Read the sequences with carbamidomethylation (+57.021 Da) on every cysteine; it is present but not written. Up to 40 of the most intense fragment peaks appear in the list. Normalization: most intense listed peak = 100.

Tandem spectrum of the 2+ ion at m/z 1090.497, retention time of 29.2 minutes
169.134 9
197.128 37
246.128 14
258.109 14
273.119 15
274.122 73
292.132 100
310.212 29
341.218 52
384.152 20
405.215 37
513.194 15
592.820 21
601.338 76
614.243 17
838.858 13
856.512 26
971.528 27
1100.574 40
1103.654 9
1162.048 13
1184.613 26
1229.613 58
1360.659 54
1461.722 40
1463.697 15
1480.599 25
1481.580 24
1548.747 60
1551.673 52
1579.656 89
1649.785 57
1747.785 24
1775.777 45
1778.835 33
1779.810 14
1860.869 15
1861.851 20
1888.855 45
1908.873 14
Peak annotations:
- 292.13: y2
- 1579.66: b15
- 601.34: y5
- 274.12: y2-H2O
- 1548.75: y13
- 1229.61: y10
- 1649.79: y14
- 1360.66: y11
- 1775.78: b17
- 1888.86: b18
- 1100.57: y9
- 1461.72: y12
- 405.22: y3
- 197.13: int(VP)
- 1778.84: y15
- 310.21: int(PVI)
- 971.53: y8
- 856.51: y7
- 1480.60: b14
- 1747.79: a17
- 384.15: b5-H2O
- 614.24: b7-H2O
- 273.12: b4
- 513.19: b6-H2O
- 1860.87: a18
- 258.11: int(GAE)
- 838.86: b16++
- 169.13: int(VP-CO)
Best match: GSGAEETSTMEEDRVPVICI (prob. 99%)
Modifications: only the fixed ones
Chemical formula: C88H146N24O36S2
Monoisotopic mass: 2178.9773 Da
Protein's organism: Homo sapiens
Measured neutral mass: 2178.979 Da
Residues the ladder does not order: G1-A4, C19-I20

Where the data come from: This one is from Homo sapiens. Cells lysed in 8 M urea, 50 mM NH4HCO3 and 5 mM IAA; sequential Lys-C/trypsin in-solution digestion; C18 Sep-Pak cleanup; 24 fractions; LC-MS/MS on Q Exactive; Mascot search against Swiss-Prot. The experiment used HCD for fragmentation.